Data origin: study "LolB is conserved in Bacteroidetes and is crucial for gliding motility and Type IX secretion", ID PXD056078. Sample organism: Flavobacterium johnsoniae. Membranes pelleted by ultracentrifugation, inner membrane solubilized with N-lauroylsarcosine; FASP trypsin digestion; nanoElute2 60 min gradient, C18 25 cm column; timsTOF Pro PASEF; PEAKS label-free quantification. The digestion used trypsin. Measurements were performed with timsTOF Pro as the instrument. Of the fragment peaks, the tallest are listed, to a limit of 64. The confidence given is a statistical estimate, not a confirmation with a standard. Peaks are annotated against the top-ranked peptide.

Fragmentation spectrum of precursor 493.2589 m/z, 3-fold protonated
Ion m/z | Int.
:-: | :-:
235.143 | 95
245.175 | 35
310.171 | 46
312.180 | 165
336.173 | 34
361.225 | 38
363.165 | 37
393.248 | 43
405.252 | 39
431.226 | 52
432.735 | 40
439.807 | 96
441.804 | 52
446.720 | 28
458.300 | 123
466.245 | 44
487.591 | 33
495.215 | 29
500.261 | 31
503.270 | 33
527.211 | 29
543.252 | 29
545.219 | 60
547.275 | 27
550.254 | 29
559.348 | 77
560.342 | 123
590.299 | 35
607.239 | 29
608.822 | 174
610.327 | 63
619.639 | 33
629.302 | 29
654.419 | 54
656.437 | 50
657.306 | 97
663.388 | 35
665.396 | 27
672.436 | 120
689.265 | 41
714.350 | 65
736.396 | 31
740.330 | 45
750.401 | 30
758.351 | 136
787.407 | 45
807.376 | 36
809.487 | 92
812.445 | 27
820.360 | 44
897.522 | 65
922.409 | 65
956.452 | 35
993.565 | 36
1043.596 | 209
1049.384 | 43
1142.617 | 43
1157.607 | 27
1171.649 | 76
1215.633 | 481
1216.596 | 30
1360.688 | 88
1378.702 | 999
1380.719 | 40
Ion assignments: 458.300 = y4; 559.348 = y5; 672.436 = y6; 809.487 = y7; 405.252 = y7^2+; 1043.596 = y9; 1215.633 = y11; 1378.702 = y12; 654.419 = y6-H2O; 1360.688 = y12-H2O; 550.254 = b10-H2O^2+; 235.143 = a2; 487.591 = precursor-NH3^3+
Hits:
1. VYGDFSHLTPTIK (confident)
Chemical formula: C69H104N16O20; Theoretical neutral mass: 1476.7613 Da; Share of listed intensity explained: 48%; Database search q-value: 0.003; Protein's organism: Flavobacterium johnsoniae; Order taken from the database: G3-D4, F5-S6, P10-K13